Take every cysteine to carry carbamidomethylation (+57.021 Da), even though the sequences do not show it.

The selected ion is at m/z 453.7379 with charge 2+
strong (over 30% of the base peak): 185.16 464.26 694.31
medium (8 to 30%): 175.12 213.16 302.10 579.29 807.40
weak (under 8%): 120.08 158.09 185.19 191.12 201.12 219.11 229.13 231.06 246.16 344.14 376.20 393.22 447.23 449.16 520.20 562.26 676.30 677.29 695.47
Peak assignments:
175.12  y1
579.29  y4
694.31  y5
807.40  y6
213.16  b2
158.09  y1-NH3
562.26  y4-NH3
676.30  y5-H2O
677.29  y5-NH3
185.16  a2
520.20  internal-DM[Oxidation]EK
Assignment: VLDM[Oxidation]EKR
Conf.: 95%
Also possible: none
PTMs: oxidation on M4 | Elemental formula: C37H67N11O13S | Precursor mass error: -3.1 ppm | Intensity explained: 77% | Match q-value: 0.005 | Protein match: EVI5-like protein (EVI5L, Q96CN4)

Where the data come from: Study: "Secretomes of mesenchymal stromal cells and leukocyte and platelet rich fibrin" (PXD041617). Taxonomy: Homo sapiens. Sample conditions: material: L-PRF conditioned medium; extract: conditioned medium, 3 kDa ultrafiltration. Enzyme: trypsin. Setup: LTQ Orbitrap Elite, HCD.